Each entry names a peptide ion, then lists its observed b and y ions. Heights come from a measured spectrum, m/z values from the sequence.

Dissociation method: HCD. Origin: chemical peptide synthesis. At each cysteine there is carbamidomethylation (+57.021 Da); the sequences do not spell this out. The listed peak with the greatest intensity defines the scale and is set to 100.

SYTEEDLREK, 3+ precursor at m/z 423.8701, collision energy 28
147.113 7 y1
251.103 12 b2
273.174 25 y4^2
276.155 1 y2
330.687 2 y5^2
352.150 1 b3
395.209 8 y6^2
432.257 5 y3
459.730 13 y7^2
497.727 1 b8^2
510.254 100 y8^2
545.341 16 y4
562.249 1 b9^2
591.786 8 y9^2
660.367 12 y5
789.410 28 y6
918.453 5 y7
1019.500 1 y8

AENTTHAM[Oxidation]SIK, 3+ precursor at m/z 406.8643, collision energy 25
147.113 7 y1
201.087 33 b2
452.731 14 y8^2
509.753 100 y9^2
574.274 29 y10^2

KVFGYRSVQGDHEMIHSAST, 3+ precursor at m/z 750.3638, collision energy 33
120.066 25 y1
207.098 29 y2
228.171 23 b2
376.216 21 b6^2
502.226 49 y5
619.320 30 b11^2
687.849 32 b12^2
749.833 33 y14^2
752.371 73 b13^2
817.891 100 b14^2
874.433 72 b15^2
942.962 34 b16^2
1011.460 62 y18^2
1012.452 25 y9
1060.995 23 y19^2

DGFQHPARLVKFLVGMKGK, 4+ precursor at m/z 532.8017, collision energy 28
147.113 30 y1
173.056 15 b2
204.134 12 y2
310.183 22 y6^2
320.124 17 b3
417.232 5 b11^3
440.260 15 y8^2
463.270 6 y4
503.949 28 b13^3
515.322 75 y14^3
520.291 100 y5
536.972 41 b14^3
561.008 97 y15^3
585.242 13 b5
603.694 71 y16^3
619.360 57 y6
625.344 28 b11^2
652.717 52 y17^3
671.724 14 y18^3
755.420 16 b13^2
772.479 21 y14^2
879.512 15 y8

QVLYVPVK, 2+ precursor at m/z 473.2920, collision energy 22
147.113 15 y1
228.134 31 b2
246.181 3 y2
303.186 3 y5^2
341.218 13 b3
343.234 82 y3
359.729 52 y6^2
409.263 1 y7^2
442.302 90 y4
504.282 1 b4
603.350 2 b5
605.366 82 y5
718.450 100 y6
817.518 6 y7

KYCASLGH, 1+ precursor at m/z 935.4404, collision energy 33
156.077 100 y1
213.098 41 y2
292.166 7 b2
326.182 15 y3
413.214 31 y4
452.196 10 b3
484.251 27 y5
523.233 15 b4
610.265 20 b5
644.282 37 y6
723.349 35 b6
780.371 33 b7
807.345 14 y7

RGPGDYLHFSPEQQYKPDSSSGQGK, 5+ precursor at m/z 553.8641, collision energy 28
147.113 3 y1
204.134 8 y2
238.627 6 y5^2
282.143 3 y6^2
332.193 2 y3
377.517 2 b10^3
389.214 16 y4
448.722 12 b8^2
452.883 8 b12^3
476.246 30 y5
483.231 7 b5
495.746 5 y10^2
522.257 16 b9^2
538.255 3 b14^3
563.278 10 y6
565.773 100 b10^2
577.278 15 y11^2
614.299 9 b11^2
641.307 18 y12^2
646.294 4 b6
650.310 6 y7
678.820 52 b12^2
705.336 10 y13^2
706.001 6 b18^3
707.340 8 y19^3
735.012 4 b19^3
742.849 11 b13^2
759.378 8 b7
806.879 5 b14^2
862.390 21 y9
888.410 8 b15^2
896.437 3 b8
1130.538 2 b10